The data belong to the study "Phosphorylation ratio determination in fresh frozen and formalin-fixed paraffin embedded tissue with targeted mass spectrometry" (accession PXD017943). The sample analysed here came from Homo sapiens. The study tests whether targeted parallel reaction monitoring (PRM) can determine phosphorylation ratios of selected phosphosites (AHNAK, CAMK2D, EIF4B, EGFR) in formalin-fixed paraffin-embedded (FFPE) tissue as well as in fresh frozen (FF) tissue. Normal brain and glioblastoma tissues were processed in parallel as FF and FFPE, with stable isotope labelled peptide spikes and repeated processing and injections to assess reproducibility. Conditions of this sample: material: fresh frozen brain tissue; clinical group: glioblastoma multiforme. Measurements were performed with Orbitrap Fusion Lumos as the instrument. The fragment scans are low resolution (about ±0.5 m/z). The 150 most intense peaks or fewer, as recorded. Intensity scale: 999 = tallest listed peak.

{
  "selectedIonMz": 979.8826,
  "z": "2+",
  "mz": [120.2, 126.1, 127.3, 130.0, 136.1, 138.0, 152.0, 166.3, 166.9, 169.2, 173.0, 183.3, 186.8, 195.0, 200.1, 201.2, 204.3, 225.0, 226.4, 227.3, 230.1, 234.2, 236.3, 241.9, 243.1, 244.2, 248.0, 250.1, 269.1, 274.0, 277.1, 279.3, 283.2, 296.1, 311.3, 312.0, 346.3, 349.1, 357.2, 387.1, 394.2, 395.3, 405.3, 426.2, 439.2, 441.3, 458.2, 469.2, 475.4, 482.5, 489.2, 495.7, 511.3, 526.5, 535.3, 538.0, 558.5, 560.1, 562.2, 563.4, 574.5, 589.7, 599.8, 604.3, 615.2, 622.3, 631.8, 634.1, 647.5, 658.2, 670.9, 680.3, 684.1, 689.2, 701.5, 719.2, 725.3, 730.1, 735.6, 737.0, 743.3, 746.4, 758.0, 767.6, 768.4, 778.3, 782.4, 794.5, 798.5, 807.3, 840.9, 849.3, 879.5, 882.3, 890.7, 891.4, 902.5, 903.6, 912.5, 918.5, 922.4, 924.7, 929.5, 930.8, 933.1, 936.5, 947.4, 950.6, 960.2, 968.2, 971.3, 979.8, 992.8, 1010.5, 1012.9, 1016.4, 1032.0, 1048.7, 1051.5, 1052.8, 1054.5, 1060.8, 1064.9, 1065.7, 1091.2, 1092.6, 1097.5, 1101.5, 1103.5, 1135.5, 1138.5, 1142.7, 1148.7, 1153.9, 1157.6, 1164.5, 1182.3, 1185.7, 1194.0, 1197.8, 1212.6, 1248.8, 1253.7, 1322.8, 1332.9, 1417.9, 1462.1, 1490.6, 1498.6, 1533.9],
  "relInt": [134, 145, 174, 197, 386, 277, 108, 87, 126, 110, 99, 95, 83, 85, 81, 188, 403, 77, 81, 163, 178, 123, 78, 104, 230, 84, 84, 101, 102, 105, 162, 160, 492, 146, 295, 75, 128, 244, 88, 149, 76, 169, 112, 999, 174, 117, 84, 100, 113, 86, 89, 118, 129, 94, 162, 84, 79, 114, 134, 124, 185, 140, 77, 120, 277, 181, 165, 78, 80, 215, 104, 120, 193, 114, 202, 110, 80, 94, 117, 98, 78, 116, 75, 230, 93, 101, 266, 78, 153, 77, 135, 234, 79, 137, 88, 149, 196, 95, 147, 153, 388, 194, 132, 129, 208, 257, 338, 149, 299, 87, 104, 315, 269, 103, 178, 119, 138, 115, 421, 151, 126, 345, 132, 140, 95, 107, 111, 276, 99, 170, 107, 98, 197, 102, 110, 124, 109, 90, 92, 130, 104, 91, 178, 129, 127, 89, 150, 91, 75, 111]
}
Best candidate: FYDLS[Phospho]DSDSNLSGEDSK (95%)
PTMs: phosphorylation on S5; Chemical formula: C78H116N19O38P; Theoretical neutral mass: 1957.7466 Da; Precursor error: +2.1 ppm; Share of listed intensity explained: 18%; Bonds covered: 10 of 16; Precursor neutral mass: 1957.751 Da; Order not shown by the fragments: F1-Y2, L4-D6, N10-L11, G13-E14, S16-K17
Peak labels:
- y2, 234.2
- y3, 349.1
- y5, 535.3
- y6, 622.3
- y8, 849.3
- y9, 936.5
- y10, 1051.5
- y11, 1138.5
- b2, 311.3
- b3, 426.2
- a2, 283.2
- a4, 511.3
- imm(Y), 136.1